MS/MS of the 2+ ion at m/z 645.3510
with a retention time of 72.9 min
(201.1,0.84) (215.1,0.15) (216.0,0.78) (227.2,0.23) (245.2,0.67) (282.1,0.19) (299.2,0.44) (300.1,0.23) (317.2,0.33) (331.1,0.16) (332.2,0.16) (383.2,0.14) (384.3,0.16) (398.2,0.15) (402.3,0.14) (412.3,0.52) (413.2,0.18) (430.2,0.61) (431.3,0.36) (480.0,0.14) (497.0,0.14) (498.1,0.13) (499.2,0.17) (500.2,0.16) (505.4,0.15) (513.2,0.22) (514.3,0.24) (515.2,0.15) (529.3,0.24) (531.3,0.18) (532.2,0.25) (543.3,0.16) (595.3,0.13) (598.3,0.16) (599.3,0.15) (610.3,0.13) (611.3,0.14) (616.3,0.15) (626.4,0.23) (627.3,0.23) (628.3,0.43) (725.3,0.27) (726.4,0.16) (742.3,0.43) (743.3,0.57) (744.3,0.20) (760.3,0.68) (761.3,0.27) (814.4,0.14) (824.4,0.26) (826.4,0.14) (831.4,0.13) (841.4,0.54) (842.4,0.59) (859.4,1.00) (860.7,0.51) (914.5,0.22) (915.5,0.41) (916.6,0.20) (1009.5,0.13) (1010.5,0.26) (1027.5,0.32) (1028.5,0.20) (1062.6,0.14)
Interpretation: SQTITDNVVSIL
Match confidence: confident, 99%
PTMs: none | Calculated mass: 1288.6874 Da | Intensity explained: 50% | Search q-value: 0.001 | Observed mass: 1288.687 Da | Specificity: one end was not made by the enzyme | Residues whose order the peaks leave open: S1-Q2, D6-N7
Assignments: y2+ 245.2 | y3+ 332.2 | b2+ 216.0 | b3+ 317.2 | b4+ 430.2 | b5+ 531.3 | b7+ 760.3 | b8+ 859.4 | y2-H2O+ 227.2 | y6-H2O+ 626.4 | y6-NH3+ 627.3 | b3-H2O+ 299.2 | b4-H2O+ 412.3 | b5-NH3+ 514.3 | b6-H2O+ 628.3 | b7-H2O+ 742.3 | b7-NH3+ 743.3 | b8-H2O+ 841.4 | b10-H2O+ 1027.5 | a4+ 402.3 | b7-NH3+ 13C 744.3 | b7+ 13C 761.3

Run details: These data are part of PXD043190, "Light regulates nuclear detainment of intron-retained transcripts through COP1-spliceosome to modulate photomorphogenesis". The sample under study is from Arabidopsis thaliana. Experimental condition: genotype: DCS6 overexpression (YFP tag); treatment: immunoprecipitation bait DCS6 (YFP tag). The protease here was trypsin. The spectra come from Orbitrap Fusion, and fragmentation was by HCD. The fragment scans are low resolution (about ±0.5 m/z).